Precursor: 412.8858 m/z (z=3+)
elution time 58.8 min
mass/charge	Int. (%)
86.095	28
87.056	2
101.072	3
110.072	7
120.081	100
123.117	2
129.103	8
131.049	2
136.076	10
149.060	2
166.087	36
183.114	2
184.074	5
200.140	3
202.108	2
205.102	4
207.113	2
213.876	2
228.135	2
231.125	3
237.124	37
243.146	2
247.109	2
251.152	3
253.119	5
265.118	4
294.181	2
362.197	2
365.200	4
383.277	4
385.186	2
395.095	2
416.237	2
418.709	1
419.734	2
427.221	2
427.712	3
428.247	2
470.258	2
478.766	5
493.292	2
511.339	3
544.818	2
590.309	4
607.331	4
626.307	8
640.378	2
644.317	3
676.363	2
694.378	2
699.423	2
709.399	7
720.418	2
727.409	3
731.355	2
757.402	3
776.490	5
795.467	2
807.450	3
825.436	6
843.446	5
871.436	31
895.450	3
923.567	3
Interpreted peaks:
86.095 imm L/I
87.056 imm N
110.072 imm H
120.081 imm F
136.076 imm Y
166.087 y1
200.140 internal IN-CO
228.135 internal IN
237.124 a2
243.146 internal NK
247.109 b2-H2O
251.152 internal HI
253.119 y2
265.118 b2
427.221 b7-H2O^2+
427.712 b7-NH3^2+
493.292 internal NKHI
626.307 b5-H2O
644.317 b5
757.402 b6
843.446 a7
871.436 b7
First choice: TYNKHINISF (confidence 99%)
Modifications: none
Molecular formula: C57H85N15O16
Calculated mass: 1235.6299 Da
Matched intensity: 71%
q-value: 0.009
Organism: Homo sapiens
Observed mass: 1235.636 Da

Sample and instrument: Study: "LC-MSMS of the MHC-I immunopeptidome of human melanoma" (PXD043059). Source species: Homo sapiens. Recorded for this sample: extract: MHC class I immunoprecipitated peptides. These peptides were analyzed without prior protease digestion. Spectra from orbitrap.